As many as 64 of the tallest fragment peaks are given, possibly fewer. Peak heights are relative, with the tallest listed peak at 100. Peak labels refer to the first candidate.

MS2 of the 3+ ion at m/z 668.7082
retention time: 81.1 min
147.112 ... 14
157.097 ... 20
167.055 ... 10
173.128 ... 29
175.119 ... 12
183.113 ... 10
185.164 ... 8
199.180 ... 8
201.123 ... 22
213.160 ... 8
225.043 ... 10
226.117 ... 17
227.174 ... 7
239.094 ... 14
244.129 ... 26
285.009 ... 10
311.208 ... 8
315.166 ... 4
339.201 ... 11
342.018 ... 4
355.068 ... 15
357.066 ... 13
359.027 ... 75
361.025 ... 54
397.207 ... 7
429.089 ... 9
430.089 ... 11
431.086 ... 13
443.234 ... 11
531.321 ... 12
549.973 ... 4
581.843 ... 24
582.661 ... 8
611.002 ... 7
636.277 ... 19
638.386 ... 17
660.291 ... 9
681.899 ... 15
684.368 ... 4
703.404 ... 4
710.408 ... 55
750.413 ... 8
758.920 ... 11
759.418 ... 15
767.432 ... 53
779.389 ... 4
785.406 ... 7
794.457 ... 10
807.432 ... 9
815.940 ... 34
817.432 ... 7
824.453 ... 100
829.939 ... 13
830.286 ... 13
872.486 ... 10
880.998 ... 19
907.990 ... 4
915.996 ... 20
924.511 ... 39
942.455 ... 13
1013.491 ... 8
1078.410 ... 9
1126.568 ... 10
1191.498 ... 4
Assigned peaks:
y1	175.12
y4	443.23
y9++	531.32
y10++	581.84
y11++	638.39
y12++	681.90
y13++	710.41
y14++	767.43
y15++	824.45
y15+++	549.97
y16++	881.00
y17++	924.51
b1	157.10
b2	244.13
y7-NH3	794.46
y14-NH3++	758.92
y15-NH3++	815.94
y16-NH3++	872.49
y17-NH3++	916.00
b2-H2O	226.12
b3-H2O	339.20
int SL-CO	173.13
int SL-H2O	183.11
int LV-CO	185.16
int SL	201.12
int LV	213.16
int SLN	315.17
y14-NH3++ isotope	759.42
Call: [+43.0058]-LSLNNGSITHLVIRPNGR
Confidence: highly likely
Close rivals: none found
Modified residues: carbamylation on the N-terminus
Elemental formula: C85H146N30O26
Calculated monoisotopic mass: 2003.1025 Da
Precursor mass error: +0.2 ppm
Intensity explained: 58%
Organism: Rattus norvegicus
Residues the ladder does not order: H10-R14, P15-G17

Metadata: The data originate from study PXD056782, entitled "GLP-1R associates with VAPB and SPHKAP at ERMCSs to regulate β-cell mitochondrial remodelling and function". Sample origin: Rattus norvegicus. Recorded for this sample: material: beta cell line (insulinoma cells); extract: anti-FLAG co-immunoprecipitate, on-bead tryptic digest. Protease used: trypsin. Which instrument and fragmentation? Q Exactive and HCD.